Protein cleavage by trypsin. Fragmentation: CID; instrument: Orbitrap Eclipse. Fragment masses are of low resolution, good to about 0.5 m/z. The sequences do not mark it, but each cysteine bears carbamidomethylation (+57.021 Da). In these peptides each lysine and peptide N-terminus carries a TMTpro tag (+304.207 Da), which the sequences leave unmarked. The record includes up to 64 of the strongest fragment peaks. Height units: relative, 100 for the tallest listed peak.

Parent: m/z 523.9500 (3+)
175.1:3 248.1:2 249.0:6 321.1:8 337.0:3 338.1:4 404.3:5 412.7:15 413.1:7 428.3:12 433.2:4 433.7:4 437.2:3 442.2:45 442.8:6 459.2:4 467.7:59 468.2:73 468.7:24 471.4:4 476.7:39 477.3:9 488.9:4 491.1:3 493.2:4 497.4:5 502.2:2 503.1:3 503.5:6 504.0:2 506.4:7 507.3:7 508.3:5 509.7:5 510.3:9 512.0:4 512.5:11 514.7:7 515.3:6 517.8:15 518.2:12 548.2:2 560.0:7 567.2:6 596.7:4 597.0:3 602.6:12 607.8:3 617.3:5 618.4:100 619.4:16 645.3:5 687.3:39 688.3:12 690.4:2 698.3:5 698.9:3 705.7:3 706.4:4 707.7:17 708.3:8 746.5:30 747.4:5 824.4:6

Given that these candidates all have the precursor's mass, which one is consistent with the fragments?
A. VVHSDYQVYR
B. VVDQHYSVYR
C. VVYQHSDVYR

The peptide is VVDQHYSVYR (B).

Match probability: 0.99
Explained peaks:
175.1,y1 +R
338.1,y2 +Y
437.2,y3 +V
687.3,y5 +YS
824.4,y6 +H
412.7,y6++
476.7,y7++ +Q
404.3,b1 +V
503.5,b2 +V
618.4,b3 +D
746.5,b4 +Q
442.2,b5++ +H
467.7,y7-H2O++
518.2,parent-H2O+++
619.4,b3 13C
688.3,y5 13C
747.4,b4 13C